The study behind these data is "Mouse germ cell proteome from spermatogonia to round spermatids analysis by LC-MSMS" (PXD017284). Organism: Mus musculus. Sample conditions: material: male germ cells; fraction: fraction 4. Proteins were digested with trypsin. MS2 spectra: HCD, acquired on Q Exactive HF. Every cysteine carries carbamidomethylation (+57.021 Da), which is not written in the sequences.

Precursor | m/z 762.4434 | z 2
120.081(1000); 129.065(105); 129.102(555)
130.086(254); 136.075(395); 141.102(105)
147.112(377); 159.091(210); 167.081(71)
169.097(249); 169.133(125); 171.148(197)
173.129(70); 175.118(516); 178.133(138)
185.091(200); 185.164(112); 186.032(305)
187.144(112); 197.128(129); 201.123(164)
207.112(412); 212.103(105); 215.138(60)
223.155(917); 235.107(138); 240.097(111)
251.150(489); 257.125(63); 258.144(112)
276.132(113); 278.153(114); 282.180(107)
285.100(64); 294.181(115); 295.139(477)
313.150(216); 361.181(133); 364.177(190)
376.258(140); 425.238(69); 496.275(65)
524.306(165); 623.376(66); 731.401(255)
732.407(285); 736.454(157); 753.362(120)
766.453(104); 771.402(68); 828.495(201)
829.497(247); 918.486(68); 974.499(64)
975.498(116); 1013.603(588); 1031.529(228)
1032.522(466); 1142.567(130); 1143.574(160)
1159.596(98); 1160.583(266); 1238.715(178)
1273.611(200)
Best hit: VVPSQPVVEVVLMK
Conf.: low
Assignments:
120.081(1000) <?>; 129.065(105) <?>; 129.102(555) <y1-18>
130.086(254) <y1-17>; 136.075(395) <?>; 141.102(105) <?>
147.112(377) <y1>; 159.091(210) <?>; 167.081(71) <?>
169.097(249) <?>; 169.133(125) <?>; 171.148(197) <a2>
173.129(70) <?>; 175.118(516) <?>; 178.133(138) <?>
185.091(200) <?>; 185.164(112) <?>; 186.032(305) <?>
187.144(112) <?>; 197.128(129) <?>; 201.123(164) <?>
207.112(412) <?>; 212.103(105) <?>; 215.138(60) <?>
223.155(917) <?>; 235.107(138) <?>; 240.097(111) <?>
251.150(489) <?>; 257.125(63) <?>; 258.144(112) <?>
276.132(113) <?>; 278.153(114) <y2>; 282.180(107) <?>
285.100(64) <?>; 294.181(115) <?>; 295.139(477) <?>
313.150(216) <?>; 361.181(133) <?>; 364.177(190) <?>
376.258(140) <?>; 425.238(69) <?>; 496.275(65) <?>
524.306(165) <?>; 623.376(66) <?>; 731.401(255) <?>
732.407(285) <?>; 736.454(157) <?>; 753.362(120) <?>
766.453(104) <?>; 771.402(68) <?>; 828.495(201) <?>
829.497(247) <?>; 918.486(68) <b9-17>; 974.499(64) <?>
975.498(116) <?>; 1013.603(588) <y9>; 1031.529(228) <?>
1032.522(466) <?>; 1142.567(130) <?>; 1143.574(160) <?>
1159.596(98) <?>; 1160.583(266) <?>; 1238.715(178) <?>
1273.611(200) <?>